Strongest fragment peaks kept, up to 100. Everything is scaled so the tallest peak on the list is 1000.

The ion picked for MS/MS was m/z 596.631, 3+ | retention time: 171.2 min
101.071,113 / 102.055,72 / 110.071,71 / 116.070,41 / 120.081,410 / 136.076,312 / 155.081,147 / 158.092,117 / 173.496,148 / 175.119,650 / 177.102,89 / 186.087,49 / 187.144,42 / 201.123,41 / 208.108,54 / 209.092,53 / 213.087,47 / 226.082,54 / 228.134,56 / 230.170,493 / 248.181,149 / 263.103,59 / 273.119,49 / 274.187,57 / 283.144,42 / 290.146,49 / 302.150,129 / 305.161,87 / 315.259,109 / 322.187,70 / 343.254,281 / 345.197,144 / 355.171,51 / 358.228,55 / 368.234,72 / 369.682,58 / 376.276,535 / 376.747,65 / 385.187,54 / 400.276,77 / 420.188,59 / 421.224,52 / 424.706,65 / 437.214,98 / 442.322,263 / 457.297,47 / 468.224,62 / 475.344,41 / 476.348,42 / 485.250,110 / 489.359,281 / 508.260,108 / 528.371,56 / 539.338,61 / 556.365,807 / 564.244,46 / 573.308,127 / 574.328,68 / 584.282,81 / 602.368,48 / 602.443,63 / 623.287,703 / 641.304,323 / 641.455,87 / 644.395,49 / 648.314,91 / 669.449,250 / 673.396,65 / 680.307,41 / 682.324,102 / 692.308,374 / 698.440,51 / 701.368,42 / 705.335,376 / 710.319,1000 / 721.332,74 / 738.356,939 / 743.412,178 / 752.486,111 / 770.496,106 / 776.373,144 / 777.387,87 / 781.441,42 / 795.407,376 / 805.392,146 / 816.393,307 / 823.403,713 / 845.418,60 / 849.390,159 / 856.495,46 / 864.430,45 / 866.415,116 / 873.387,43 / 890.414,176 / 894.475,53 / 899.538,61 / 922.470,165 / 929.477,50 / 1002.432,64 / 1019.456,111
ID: [+229.1629]-DYDSLVQPGFFDR, probability 0.99
Molecular formula: C79[13C]4H119N18[15N]O25
Calculated mass: 1786.8729 Da
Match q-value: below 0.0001
Measured neutral mass: 1786.871 Da
Peak identities: y1 = 175.119; y2 = 290.146; y3 = 437.214; y4 = 584.282; y5 = 641.304; y6 = 738.356; y6^2 = 369.682; y7 = 866.415; b1 = 345.197; b2 = 508.260; b3 = 623.287; b4 = 710.319; b5 = 823.403; b6 = 922.470; y1-NH3 = 158.092; y2-NH3 = 273.119; y3-NH3 = 420.188; y6-NH3 = 721.332; y7-NH3 = 849.390; y7-H2O^2 = 424.706; b4-H2O = 692.308; b5-H2O = 805.392; a4 = 682.324; a5 = 795.407; a6 = 894.475; internal PG = 155.081; internal SL = 201.123; internal VQ = 228.134; internal FD = 263.103; internal PGF = 302.150; internal PGFFD = 564.244; immonium Q = 101.071; immonium F = 120.081; immonium Y = 136.076; cleaved tag = 230.170

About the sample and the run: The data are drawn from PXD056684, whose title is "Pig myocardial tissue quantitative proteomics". Sample species: Sus scrofa domesticus. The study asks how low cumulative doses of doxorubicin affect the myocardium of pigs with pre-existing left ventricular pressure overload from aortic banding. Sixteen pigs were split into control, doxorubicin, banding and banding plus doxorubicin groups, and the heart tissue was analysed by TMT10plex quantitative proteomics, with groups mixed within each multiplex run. The peptides result from digestion with trypsin. The spectra come from Orbitrap Fusion, and fragmentation was by HCD.